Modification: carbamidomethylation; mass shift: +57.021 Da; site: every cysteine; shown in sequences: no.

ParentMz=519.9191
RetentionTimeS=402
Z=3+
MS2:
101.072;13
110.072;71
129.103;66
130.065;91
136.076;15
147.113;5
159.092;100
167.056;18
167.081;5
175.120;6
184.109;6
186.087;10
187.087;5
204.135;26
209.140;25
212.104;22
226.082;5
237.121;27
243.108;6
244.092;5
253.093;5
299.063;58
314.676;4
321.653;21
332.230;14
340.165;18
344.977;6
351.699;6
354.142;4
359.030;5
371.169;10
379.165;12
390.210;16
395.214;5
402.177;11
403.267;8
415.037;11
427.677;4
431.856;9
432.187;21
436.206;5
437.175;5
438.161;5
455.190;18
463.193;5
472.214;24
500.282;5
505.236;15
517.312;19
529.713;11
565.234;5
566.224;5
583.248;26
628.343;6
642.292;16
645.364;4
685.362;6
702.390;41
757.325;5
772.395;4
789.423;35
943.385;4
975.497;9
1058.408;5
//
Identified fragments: 159.092 = imm(W) | 129.103 = y1-H2O | 702.390 = y7 | 789.423 = y8 | 583.248 = b5 | 204.135 = y2 | 212.104 = b2 | 517.312 = y5 | 340.165 = b3 | 455.190 = b4 | 332.230 = y3 | 101.072 = imm(Q) | 371.169 = internal-GQNA | 975.497 = y9 | 403.267 = y4 | 685.362 = y7-NH3 | 351.699 = y7^2+ | 628.343 = y6-NH3 | 184.109 = a2 | 500.282 = y5-NH3 | 147.113 = y1 | 438.161 = b4-NH3 | 395.214 = y8^2+ | 566.224 = b5-NH3 | 565.234 = b5-H2O | 437.175 = b4-H2O | 772.395 = y8-NH3 | 645.364 = y6 | 314.676 = y6-NH3^2+
Best match: PNQDQWSGQNAKGK
Confidence: almost certain, 99%
Elemental formula: C65H100N22O23 | Calculated monoisotopic mass: 1556.7332 Da | Precursor mass error: +1.5 ppm | Protein: Semenogelin-2 (SEMG2, Q02383)
Likely co-fragmented peptide: TYHVDANDHDQSR/3 at m/z 519.89, with 175.120 = y1 | 390.210 = y3 | 402.177 = b3 | 505.236 = y4 | 642.292 = y5 | 757.325 = y6

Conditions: Taxonomy: Homo sapiens. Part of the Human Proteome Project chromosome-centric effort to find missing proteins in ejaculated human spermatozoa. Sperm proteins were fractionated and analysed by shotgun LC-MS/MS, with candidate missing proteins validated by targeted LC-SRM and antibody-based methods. Recorded for this sample: material: ejaculated spermatozoa. Frag. method: HCD.